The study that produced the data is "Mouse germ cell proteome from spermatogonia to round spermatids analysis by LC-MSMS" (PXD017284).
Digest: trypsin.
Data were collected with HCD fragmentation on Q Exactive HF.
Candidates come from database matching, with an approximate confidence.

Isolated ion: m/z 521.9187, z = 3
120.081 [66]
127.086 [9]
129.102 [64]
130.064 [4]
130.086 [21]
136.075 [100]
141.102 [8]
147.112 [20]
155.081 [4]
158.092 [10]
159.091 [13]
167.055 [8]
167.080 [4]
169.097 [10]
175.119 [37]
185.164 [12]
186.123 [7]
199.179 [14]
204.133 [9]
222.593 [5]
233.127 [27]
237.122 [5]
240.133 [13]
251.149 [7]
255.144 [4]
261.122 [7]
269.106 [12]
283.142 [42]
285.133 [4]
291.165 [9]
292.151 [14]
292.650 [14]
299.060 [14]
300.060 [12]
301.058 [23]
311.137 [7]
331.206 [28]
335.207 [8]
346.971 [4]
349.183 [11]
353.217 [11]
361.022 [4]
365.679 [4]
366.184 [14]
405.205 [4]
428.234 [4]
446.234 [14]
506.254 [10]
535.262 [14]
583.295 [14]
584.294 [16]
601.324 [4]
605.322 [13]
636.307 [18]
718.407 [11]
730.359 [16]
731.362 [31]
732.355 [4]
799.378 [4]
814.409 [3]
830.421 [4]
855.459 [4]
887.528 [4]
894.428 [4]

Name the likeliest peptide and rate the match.
#1 PYTTDMHLVTNSGK | 99%

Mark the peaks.
y1-18: 129.102
y1-17: 130.086
imm(Y): 136.075
y1: 147.112
y2-18: 186.123
y2: 204.133
a2: 233.127
b2: 261.122
y3: 291.165
y4: 405.205
y8^2: 428.234
y5: 506.254
y6: 605.322
y7: 718.407
y8: 855.459

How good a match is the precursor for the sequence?
m/z calculated: 521.9206. Resulting error: -3.6 ppm.

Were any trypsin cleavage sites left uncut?
The peptide contains none.